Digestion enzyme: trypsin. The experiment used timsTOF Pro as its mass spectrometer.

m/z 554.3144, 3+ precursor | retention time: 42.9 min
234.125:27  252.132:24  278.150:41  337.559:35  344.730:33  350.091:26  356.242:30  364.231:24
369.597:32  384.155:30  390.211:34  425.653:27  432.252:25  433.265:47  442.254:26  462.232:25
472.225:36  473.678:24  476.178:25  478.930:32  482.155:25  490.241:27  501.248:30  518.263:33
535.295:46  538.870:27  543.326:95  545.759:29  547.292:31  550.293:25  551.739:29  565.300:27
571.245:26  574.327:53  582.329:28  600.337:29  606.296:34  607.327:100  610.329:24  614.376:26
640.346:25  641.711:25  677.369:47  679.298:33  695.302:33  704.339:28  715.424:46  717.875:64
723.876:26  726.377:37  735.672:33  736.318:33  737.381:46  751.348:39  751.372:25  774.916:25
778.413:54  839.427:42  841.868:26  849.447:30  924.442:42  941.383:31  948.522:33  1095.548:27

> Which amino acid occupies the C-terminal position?
That is lysine (K).

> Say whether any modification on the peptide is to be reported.
The answer is no.

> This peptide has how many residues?
Number of residues: 16.

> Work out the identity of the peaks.
278.150 y2+ | 364.231 b3+ | 442.254 b8++ | 518.263 y5-NH3+ | 535.295 y5+ | 614.376 b5+ | 640.346 y13-H2O++ | 677.369 y7+ | 715.424 b6+ | 717.875 y14++ | 778.413 y8+ | 849.447 y9+

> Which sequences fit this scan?
IIHLHTPATAAVSAMK
Chance of being right: 99%

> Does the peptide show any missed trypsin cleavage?
It has none.